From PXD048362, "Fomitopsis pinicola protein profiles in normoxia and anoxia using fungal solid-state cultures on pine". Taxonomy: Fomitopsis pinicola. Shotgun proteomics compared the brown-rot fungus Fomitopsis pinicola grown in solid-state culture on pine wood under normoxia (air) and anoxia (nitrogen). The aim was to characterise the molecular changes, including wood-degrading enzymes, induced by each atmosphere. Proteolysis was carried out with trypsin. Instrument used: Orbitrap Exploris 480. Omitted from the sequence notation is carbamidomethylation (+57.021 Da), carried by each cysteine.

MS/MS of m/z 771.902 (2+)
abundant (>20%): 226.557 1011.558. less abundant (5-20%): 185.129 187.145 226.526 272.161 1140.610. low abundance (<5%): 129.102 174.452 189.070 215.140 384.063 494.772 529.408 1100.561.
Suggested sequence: TLGMEPLVEVNNAR
ID confidence: 0.90
Calculated monoisotopic mass: 1541.7872 Da; Matched intensity: 27%; Cleavages seen: 4 of 13; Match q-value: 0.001; Protein: Multifunctional tryptophan biosynthesis protein (FOMPIDRAFT_157524, S8E5T4); Protein positions: 428-441; Measured neutral mass: 1541.789 Da
Peak identities: a2 (187.145) | b2 (215.140) | b3 (272.161) | y9 (1011.558) | y10 (1140.610)